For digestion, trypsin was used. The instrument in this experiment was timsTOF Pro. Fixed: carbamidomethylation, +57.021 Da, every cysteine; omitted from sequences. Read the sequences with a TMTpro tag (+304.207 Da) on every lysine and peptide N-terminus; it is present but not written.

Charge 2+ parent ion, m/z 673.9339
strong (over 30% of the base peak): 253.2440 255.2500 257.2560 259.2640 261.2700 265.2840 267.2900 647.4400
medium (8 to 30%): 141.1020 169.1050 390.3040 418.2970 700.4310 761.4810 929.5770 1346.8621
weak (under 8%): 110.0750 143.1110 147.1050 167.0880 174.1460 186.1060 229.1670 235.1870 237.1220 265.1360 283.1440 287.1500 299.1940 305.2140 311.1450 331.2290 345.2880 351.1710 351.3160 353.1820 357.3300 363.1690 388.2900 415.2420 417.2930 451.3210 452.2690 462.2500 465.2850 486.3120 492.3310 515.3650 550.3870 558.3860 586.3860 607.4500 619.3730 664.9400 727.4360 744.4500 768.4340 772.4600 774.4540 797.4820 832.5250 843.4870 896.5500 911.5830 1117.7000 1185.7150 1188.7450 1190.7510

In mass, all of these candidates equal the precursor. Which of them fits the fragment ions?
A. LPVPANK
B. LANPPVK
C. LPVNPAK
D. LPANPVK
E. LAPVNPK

D.

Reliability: very high, 99%
Peak annotations: 305.21 [tag ion] | 390.30 [a1] | 418.30 [b1] | 451.32 [y1] | 465.29 [y6++] | 550.39 [y2] | 558.39 [a3] | 586.39 [b3] | 647.44 [y3] | 700.43 [b4] | 744.45 [y4-NH3] | 761.48 [y4] | 797.48 [b5] | 832.53 [y5] | 896.55 [b6] | 929.58 [y6] | 1346.86 [p]